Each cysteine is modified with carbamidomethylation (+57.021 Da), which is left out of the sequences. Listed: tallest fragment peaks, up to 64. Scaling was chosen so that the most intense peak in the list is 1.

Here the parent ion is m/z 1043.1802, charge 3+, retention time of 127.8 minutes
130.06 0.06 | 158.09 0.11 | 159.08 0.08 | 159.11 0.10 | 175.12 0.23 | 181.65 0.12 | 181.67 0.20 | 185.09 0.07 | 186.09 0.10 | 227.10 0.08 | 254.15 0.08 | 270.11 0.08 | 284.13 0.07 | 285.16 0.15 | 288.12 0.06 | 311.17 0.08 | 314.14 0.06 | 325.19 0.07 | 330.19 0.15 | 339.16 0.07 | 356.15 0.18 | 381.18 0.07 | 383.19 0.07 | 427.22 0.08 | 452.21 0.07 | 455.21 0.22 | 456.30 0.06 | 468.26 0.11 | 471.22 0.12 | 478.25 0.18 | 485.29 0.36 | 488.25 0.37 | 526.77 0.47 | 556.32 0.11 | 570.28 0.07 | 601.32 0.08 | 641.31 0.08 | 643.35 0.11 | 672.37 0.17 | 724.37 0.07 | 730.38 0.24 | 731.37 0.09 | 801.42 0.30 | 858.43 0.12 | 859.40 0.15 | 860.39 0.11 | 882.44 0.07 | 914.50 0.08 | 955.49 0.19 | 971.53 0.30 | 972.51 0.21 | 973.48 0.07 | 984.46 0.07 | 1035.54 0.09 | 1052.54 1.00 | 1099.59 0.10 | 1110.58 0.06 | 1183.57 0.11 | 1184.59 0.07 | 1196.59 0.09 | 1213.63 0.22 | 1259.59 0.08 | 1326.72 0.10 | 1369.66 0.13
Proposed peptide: SVPEEVFEQIATDVLTGEMPPGEALPSER, probability 90%
Calculated mass: 3126.5067 Da
Error: +3.9 ppm
Share of listed intensity explained: 53%
Bond coverage: 11 of 28
Protein match: HTH-type transcriptional regulator Mce2R (mce2R, P9WMG5)
Species: Mycobacterium tuberculosis
Measured neutral mass: 3126.519 Da
Residues the ladder does not order: S1-V6, F7-T16, G17-E18, P26-E28
Assignments:
130.06 0.06 = ? | 158.09 0.11 = y1-NH3 | 159.08 0.08 = internal TG | 159.11 0.10 = a2 | 175.12 0.23 = y1 | 181.65 0.12 = ? | 181.67 0.20 = ? | 185.09 0.07 = internal PS | 186.09 0.10 = ? | 227.10 0.08 = internal PE | 254.15 0.08 = ? | 270.11 0.08 = internal ATD-H2O | 284.13 0.07 = internal PGE | 285.16 0.15 = ? | 288.12 0.06 = internal ATD | 311.17 0.08 = ? | 314.14 0.06 = ? | 325.19 0.07 = ? | 330.19 0.15 = ? | 339.16 0.07 = ? | 356.15 0.18 = internal PEE | 381.18 0.07 = internal PPGE | 383.19 0.07 = ? | 427.22 0.08 = internal LPSE | 452.21 0.07 = internal PPGEA | 455.21 0.22 = internal VPEE | 456.30 0.06 = ? | 468.26 0.11 = ? | 471.22 0.12 = y4-NH3 | 478.25 0.18 = y9²⁺ | 485.29 0.36 = ? | 488.25 0.37 = y4 | 526.77 0.47 = y10²⁺ | 556.32 0.11 = ? | 570.28 0.07 = ? | 601.32 0.08 = y5 | 641.31 0.08 = b6 | 643.35 0.11 = ? | 672.37 0.17 = y6 | 724.37 0.07 = ? | 730.38 0.24 = ? | 731.37 0.09 = ? | 801.42 0.30 = y7 | 858.43 0.12 = y8 | 859.40 0.15 = ? | 860.39 0.11 = ? | 882.44 0.07 = ? | 914.50 0.08 = ? | 955.49 0.19 = y9 | 971.53 0.30 = ? | 972.51 0.21 = ? | 973.48 0.07 = ? | 984.46 0.07 = ? | 1035.54 0.09 = ? | 1052.54 1.00 = y10 | 1099.59 0.10 = ? | 1110.58 0.06 = ? | 1183.57 0.11 = y11 | 1184.59 0.07 = ? | 1196.59 0.09 = ? | 1213.63 0.22 = ? | 1259.59 0.08 = ? | 1326.72 0.10 = ? | 1369.66 0.13 = y13

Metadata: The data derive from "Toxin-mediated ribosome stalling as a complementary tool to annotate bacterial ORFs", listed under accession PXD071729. Source organism: Mycobacterium tuberculosis H37Rv. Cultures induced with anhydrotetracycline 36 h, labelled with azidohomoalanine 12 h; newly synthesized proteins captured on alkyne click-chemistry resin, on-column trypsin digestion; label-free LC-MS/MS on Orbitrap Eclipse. Digestion: trypsin. For these measurements the instrument was Orbitrap Eclipse.